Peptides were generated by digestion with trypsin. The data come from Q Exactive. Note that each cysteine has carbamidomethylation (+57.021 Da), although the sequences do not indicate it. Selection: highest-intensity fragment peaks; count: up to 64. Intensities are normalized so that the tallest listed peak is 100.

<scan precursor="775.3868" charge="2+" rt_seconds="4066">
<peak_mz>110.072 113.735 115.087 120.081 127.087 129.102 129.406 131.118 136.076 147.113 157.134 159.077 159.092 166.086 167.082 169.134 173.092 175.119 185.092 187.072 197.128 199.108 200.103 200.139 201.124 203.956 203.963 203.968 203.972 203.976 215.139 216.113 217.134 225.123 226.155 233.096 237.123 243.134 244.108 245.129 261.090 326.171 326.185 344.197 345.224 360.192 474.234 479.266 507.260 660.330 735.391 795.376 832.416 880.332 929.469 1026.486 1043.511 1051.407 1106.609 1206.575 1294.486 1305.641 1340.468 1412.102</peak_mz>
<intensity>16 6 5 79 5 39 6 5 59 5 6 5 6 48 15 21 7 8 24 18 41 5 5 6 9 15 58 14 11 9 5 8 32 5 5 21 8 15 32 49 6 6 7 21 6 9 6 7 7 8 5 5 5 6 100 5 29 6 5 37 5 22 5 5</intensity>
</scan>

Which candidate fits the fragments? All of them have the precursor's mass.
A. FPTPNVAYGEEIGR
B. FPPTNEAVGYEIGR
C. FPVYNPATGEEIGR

C fits best. Matches among the b and y ions: 5 for A, 4 for B and 11 for C.

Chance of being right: 99%
Fragment annotation: y1 = 175.119; y3 = 345.224; y6 = 660.330; y8 = 832.416; y9 = 929.469; y10 = 1043.511; y11 = 1206.575; y12 = 1305.641; b2 = 245.129; b3 = 344.197; b4 = 507.260; y10-NH3 = 1026.486; b3-H2O = 326.185; a2 = 217.134; a4 = 479.266; internal TG = 159.077; internal PV-CO = 169.134; internal AT = 173.092; internal GE = 187.072; internal PV = 197.128; internal EI-CO = 215.139; internal EI-H2O = 225.123; internal EI = 243.134; internal PVY = 360.192; internal PVYN = 474.234; F immonium = 120.081; Y immonium = 136.076